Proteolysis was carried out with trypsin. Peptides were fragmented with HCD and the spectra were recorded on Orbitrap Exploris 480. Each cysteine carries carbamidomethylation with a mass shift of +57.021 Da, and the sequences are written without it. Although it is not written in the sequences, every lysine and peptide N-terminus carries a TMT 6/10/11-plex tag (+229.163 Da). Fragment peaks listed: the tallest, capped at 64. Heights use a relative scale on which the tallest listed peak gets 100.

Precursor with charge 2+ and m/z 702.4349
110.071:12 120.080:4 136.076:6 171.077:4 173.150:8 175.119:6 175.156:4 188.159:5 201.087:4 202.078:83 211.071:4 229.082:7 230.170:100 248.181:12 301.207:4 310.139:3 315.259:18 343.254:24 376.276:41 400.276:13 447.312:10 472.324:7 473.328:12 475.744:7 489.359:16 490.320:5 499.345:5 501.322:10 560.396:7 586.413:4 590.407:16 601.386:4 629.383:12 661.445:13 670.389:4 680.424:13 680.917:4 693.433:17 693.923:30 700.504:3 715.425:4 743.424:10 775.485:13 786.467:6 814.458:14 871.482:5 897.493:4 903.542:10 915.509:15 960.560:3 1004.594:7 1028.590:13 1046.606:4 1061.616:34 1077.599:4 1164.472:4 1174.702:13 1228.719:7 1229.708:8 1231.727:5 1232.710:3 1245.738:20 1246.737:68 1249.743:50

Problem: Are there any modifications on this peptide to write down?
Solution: No modification to report.

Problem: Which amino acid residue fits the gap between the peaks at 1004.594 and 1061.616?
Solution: The difference is 57.022, which corresponds to glycine (G), residue mass 57.021.

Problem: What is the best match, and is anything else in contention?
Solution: LGTQNATLK (confidence 0.99)

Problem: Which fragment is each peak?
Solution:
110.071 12 ?
120.080 4 ?
136.076 6 ?
171.077 4 ?
173.150 8 ?
175.119 6 ?
175.156 4 ?
188.159 5 ?
201.087 4 ?
202.078 83 ?
211.071 4 ?
229.082 7 ?
230.170 100 cleaved tag
248.181 12 ?
301.207 4 ?
310.139 3 ?
315.259 18 a1
343.254 24 b1
376.276 41 y1
400.276 13 b2
447.312 10 ?
472.324 7 ?
473.328 12 a3
475.744 7 ?
489.359 16 y2
490.320 5 ?
499.345 5 ?
501.322 10 b3
560.396 7 ?
586.413 4 ?
590.407 16 y3
601.386 4 a4
629.383 12 b4
661.445 13 y4
670.389 4 ?
680.424 13 ?
680.917 4 ?
693.433 17 prec-H2O++
693.923 30 prec-NH3++
700.504 3 ?
715.425 4 a5
743.424 10 b5
775.485 13 y5
786.467 6 a6
814.458 14 b6
871.482 5 ?
897.493 4 b7-H2O
903.542 10 y6
915.509 15 b7
960.560 3 ?
1004.594 7 y7
1028.590 13 b8
1046.606 4 ?
1061.616 34 y8
1077.599 4 ?
1164.472 4 ?
1174.702 13 ?
1228.719 7 ?
1229.708 8 ?
1231.727 5 ?
1232.710 3 ?
1245.738 20 ?
1246.737 68 ?
1249.743 50 ?

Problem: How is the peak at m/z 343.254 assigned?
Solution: The ion at m/z 343.254 is b1, corresponding to the first residue (L), charge 1+.

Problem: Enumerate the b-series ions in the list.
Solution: b1, b2, b3, b4, b5, b6, b7 and b8.

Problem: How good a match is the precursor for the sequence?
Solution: Since the calculated m/z is 702.4348, the error works out to +0.2 ppm.